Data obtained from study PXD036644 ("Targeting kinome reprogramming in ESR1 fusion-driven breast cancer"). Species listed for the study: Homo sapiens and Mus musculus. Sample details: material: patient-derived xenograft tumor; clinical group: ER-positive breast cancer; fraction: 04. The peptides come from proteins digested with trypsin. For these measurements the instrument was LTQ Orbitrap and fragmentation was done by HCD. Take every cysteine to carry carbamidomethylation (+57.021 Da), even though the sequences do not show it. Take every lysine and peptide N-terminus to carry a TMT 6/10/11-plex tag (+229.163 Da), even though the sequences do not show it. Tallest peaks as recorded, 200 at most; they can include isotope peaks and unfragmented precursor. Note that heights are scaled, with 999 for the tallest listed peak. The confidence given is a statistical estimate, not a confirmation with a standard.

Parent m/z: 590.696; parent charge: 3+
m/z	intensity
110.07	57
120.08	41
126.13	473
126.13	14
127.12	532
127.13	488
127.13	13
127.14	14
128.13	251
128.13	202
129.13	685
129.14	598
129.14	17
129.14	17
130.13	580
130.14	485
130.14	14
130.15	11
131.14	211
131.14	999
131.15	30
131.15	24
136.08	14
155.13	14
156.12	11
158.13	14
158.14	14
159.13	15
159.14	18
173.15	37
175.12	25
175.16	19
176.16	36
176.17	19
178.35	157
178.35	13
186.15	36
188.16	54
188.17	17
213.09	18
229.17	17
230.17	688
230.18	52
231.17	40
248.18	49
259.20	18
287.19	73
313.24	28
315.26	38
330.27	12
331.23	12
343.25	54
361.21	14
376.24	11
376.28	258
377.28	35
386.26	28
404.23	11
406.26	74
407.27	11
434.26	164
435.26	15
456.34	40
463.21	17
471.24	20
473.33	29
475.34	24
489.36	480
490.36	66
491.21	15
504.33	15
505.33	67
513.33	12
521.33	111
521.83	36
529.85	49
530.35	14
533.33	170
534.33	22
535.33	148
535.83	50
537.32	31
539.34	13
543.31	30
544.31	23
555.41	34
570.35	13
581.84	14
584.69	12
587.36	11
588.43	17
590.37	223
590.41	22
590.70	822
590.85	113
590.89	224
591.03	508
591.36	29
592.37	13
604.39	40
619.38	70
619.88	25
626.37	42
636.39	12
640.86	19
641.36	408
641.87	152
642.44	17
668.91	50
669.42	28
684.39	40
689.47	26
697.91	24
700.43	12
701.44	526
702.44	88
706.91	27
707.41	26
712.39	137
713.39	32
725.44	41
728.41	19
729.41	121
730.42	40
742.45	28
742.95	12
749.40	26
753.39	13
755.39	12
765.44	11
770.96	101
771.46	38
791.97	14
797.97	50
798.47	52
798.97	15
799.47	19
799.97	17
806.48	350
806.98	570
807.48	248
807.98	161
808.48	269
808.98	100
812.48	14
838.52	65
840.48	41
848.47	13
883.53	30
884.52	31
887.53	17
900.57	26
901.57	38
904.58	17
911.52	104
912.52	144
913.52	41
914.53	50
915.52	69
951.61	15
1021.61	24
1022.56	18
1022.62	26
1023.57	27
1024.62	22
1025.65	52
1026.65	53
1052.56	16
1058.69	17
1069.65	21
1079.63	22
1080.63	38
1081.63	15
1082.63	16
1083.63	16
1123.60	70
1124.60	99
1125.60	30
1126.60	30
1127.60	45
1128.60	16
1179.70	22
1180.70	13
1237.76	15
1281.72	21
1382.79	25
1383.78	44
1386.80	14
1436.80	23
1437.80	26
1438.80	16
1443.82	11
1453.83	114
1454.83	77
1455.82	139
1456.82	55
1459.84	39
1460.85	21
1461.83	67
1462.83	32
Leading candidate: unknown